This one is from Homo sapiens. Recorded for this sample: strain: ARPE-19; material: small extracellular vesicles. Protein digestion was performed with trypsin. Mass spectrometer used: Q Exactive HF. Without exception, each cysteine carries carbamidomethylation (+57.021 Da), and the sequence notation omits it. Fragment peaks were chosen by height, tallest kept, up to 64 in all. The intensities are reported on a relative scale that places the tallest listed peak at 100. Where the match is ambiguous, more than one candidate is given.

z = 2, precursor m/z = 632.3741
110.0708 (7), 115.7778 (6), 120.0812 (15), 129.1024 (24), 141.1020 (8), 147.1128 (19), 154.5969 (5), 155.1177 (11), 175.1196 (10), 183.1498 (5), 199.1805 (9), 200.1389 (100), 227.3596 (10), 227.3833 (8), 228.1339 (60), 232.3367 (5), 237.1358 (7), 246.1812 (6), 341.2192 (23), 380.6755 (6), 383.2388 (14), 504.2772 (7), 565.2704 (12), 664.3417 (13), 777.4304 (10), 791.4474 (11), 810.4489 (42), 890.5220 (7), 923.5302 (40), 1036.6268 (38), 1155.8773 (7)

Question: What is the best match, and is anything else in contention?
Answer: NILIGEQLHVK (prob. 99%)

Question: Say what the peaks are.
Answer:
200.1389 → a2
228.1339 → b2
810.4489 → y7
923.5302 → y8
1036.6268 → y9
129.1024 → y1-H2O
341.2192 → b3
147.1128 → y1
383.2388 → y3
237.1358 → HV internal
110.0708 → H immonium
246.1812 → y2